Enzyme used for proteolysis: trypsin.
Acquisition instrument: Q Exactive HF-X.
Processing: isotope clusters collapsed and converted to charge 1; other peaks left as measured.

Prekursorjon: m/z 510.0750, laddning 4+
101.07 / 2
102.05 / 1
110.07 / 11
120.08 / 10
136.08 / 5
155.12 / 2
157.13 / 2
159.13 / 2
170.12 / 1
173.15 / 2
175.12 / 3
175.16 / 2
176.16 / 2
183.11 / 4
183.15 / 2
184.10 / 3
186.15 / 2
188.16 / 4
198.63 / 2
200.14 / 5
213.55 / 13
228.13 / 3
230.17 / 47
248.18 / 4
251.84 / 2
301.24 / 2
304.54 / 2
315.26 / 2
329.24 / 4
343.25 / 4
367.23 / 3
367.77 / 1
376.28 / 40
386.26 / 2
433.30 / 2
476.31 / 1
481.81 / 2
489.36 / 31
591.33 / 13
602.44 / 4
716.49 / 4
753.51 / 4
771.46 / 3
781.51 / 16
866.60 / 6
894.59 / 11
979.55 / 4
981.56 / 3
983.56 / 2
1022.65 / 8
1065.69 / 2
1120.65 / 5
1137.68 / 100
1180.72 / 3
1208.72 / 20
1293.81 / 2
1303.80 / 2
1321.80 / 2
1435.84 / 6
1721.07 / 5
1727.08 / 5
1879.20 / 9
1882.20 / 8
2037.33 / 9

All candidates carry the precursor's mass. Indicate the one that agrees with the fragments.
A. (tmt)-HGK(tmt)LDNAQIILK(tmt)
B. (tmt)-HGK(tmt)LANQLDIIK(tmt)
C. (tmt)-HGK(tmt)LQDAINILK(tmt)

The answer is (tmt)-HGK(tmt)LQDAINILK(tmt), option C.

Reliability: 99%
Fragment assignments:
imm(Q): 101.07
imm(H): 110.07
int(IN-CO): 200.14
int(IN): 228.13
intact tag: 230.17
b1: 367.23
y1: 376.28
y2: 489.36
y3: 602.44
y4: 716.49
a3: 753.51
b3: 781.51
a4: 866.60
b4: 894.59
b5: 1022.65
b6-NH3: 1120.65
b6: 1137.68
a7: 1180.72
b7: 1208.72
a8: 1293.81
b8-H2O: 1303.80
b8: 1321.80
b9: 1435.84